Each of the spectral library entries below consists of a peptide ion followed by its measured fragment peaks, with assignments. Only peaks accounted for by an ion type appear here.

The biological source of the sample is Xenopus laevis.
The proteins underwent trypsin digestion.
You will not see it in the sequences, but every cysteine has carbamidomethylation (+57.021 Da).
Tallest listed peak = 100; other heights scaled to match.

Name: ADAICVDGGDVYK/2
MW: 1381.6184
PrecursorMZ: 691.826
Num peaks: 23
86.098 27 Imm-L/I
129.101 13 y1-H2O
136.075 13 Imm-Y
147.117 9 y1
159.081 8 a2
187.072 64 b2
230.114 20 a3
232.113 48 internal-CV-CO
258.108 100 b3
260.108 13 internal-CV
292.170 8 y2-H2O
310.178 44 y2
343.200 19 a4
345.109 33 internal-DGGD
371.190 15 b4
375.141 15 internal-CVD
409.250 21 y3
638.320 36 y6
753.354 35 y7
852.405 25 y8
994.434 12 y9-H2O
1012.447 36 y9
1125.486 8 y10
Certainty: 90%

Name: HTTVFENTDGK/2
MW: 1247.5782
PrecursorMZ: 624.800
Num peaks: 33
84.080 16 Imm-K-NH3
110.073 100 Imm-H
120.081 12 Imm-F
129.103 17 y1-H2O
130.088 10 y1-NH3
186.125 13 y2-H2O
187.109 9 y2-NH3
204.136 38 y2
211.119 19 a2
221.103 30 b2-H2O
239.114 95 b2
313.111 16 internal-NTD-H2O
319.154 18 y3
322.150 17 b3-H2O
331.130 10 internal-NTD
391.160 11 internal-FEN
402.186 15 y4-H2O
420.216 23 y4
421.220 26 b4-H2O
517.222 11 y5-NH3
534.265 16 y5
568.286 20 b5-H2O
615.782 19 precursor-H2O++
616.298 32 precursor-NH3++
663.280 16 y6
697.344 16 b6-H2O
793.364 14 y7-NH3
810.369 25 y7
811.391 22 b7-H2O
829.390 13 b7
909.423 11 y8
1010.478 25 y9
1111.519 30 y10
Certainty: 99%

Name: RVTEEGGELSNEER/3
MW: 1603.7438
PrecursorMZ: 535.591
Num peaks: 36
84.047 3 Imm-E-H2O
86.099 13 Imm-L/I
102.055 8 Imm-E
115.052 2 internal-GG
175.119 6 y1
201.123 3 internal-VT
244.092 7 internal-NE
304.157 10 y2
357.229 5 b3
429.710 3 b8++
433.209 7 y3
444.215 2 internal-ELSN
486.270 24 b4
529.929 3 precursor-NH3+++
530.232 6 y4-NH3
547.258 25 y4
587.328 4 a5
597.318 3 b5-H2O
615.322 16 b5
616.278 6 y5-H2O
617.255 2 y5-NH3
634.290 100 y5
654.335 4 b6-H2O
672.343 3 b6
701.358 6 a7
711.357 5 b7-H2O
729.353 26 b7
730.333 3 y6-NH3
747.377 35 y6
840.384 5 b8-H2O
858.411 88 b8
859.427 16 b8 isotope
876.396 2 y7
971.492 5 b9
972.460 3 y9-H2O
1301.631 2 b12
Certainty: 99%

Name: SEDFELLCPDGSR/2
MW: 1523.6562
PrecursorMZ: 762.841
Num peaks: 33
86.098 6 Imm-L/I
120.079 14 Imm-F
175.117 13 y1
189.086 26 a2
199.067 5 b2-H2O
217.080 35 b2
227.068 4 internal-ED-H2O
235.105 41 internal-DF-CO
245.077 11 internal-ED
249.122 8 internal-FE-CO
263.102 21 internal-DF
270.103 5 internal-PDG
277.118 21 internal-FE
301.165 5 y3-H2O
302.151 5 y3-NH3
314.100 11 b3-H2O
319.171 100 y3
332.110 62 b3
390.202 6 internal-FEL
434.189 4 y4
461.153 5 b4-H2O
505.229 5 internal-DFEL
514.218 9 y5-NH3
531.255 41 y5
590.217 6 b5-H2O
608.236 4 b5
674.260 9 y6-NH3
691.281 45 y6
804.380 42 y7
917.438 14 y8
1046.488 12 y9
1193.540 5 y10
1308.609 4 y11
Certainty: 99%

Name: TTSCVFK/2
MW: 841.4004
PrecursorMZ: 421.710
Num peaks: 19
84.083 7 Imm-K-NH3
120.083 3 Imm-F
129.103 8 y1-H2O
130.087 33 y1-NH3
133.044 4 Imm-C(cam)
147.111 10 y1
175.108 27 a2
185.092 8 b2-H2O
203.103 19 b2
276.172 8 y2-H2O
294.185 36 y2
347.144 18 internal-SCV
393.251 12 y3
448.195 2 internal-TSCV
553.287 11 y4
622.301 4 y5-H2O
640.316 100 y5
723.361 3 y6-H2O
741.378 17 y6
Certainty: 99%